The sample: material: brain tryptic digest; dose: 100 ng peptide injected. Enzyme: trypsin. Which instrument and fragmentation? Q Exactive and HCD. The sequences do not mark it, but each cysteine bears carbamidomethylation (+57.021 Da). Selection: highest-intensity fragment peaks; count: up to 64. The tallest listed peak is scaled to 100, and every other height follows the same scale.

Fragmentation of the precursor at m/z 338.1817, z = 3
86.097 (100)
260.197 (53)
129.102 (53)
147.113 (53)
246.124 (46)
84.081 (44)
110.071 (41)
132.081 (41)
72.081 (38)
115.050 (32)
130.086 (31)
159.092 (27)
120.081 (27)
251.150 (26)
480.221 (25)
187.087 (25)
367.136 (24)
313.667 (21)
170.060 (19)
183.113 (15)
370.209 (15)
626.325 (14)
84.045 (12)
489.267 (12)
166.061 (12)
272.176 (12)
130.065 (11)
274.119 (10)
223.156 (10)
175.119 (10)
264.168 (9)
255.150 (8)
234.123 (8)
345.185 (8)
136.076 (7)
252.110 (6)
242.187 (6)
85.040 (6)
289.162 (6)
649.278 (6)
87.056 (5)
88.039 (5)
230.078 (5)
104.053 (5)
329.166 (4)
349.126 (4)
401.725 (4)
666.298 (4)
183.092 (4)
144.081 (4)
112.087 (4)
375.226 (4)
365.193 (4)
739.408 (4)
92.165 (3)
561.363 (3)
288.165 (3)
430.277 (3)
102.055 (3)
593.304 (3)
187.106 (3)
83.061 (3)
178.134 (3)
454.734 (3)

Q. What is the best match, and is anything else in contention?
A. {"SWLHNDLK": "confident"}

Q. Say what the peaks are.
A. 147.11 [y1]; 260.20 [y2]; 375.23 [y3]; 489.27 [y4]; 626.33 [y5]; 313.67 [y5++]; 739.41 [y6]; 370.21 [y6++]; 274.12 [b2]; 129.10 [y1-H2O]; 130.09 [y1-NH3]; 242.19 [y2-H2O]; 454.73 [y7-NH3++]; 246.12 [a2]; 223.16 [internal LH-CO]; 230.08 [internal ND]; 251.15 [internal LH]; 252.11 [internal HN]; 365.19 [internal LHN]; 367.14 [internal HND]; 480.22 [internal LHND]; 84.08 [imm K-NH3]; 86.10 [imm L/I]; 87.06 [imm N]; 88.04 [imm D]; 110.07 [imm H]; 159.09 [imm W]

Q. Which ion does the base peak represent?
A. The ion imm L/I gives the peak at m/z 86.097; it corresponds to the immonium ion of leucine or isoleucine.

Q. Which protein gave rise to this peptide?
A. NADH-ubiquinone oxidoreductase 75 kDa subunit, mitochondrial (Ndufs1, Q91VD9), residues 421 to 428.